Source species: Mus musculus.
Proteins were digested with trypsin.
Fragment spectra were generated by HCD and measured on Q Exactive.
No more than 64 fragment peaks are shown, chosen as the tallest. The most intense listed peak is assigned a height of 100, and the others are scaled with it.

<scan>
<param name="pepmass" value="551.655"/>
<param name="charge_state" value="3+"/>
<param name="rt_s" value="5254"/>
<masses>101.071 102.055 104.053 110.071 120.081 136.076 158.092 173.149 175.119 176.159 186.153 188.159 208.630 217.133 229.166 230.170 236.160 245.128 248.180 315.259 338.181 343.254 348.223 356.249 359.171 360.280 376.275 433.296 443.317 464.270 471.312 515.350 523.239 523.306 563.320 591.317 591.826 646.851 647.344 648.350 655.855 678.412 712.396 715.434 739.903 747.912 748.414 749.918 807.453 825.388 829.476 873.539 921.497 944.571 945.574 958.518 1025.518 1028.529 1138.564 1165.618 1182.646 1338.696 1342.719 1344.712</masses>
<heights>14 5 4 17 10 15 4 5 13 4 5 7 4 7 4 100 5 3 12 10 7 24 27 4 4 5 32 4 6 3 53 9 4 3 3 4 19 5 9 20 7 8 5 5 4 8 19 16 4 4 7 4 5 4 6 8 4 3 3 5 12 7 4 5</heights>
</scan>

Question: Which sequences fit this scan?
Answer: (+229.16)-LQPFNEYRK(+229.16)
Posterior probability: 0.99

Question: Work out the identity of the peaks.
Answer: 376.275 y1, 348.223 y3++, 1182.646 y7, 591.826 y7++, 655.855 y8++, 343.254 b1, 471.312 b2, 715.434 b4, 829.476 b5, 958.518 b6, 515.350 y2-NH3, 678.412 y3-NH3, 807.453 y4-NH3, 921.497 y5-NH3, 1165.618 y7-NH3, 646.851 y8-H2O++, 647.344 y8-NH3++, 315.259 a1, 443.317 a2, 217.133 int PF-CO, 245.128 int PF, 359.171 int PFN, 101.071 Q immonium, 102.055 E immonium, 120.081 F immonium, 136.076 Y immonium, 230.170 intact tag

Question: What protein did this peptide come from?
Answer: Prostaglandin G/H synthase 1 (Ptgs1, P22437), residues 462 to 470.

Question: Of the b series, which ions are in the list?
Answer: b1, b2, b4, b5 and b6.

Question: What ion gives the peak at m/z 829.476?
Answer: The ion b5 gives the peak at m/z 829.476; it corresponds to the first 5 residues (LQPFN), charge 1+.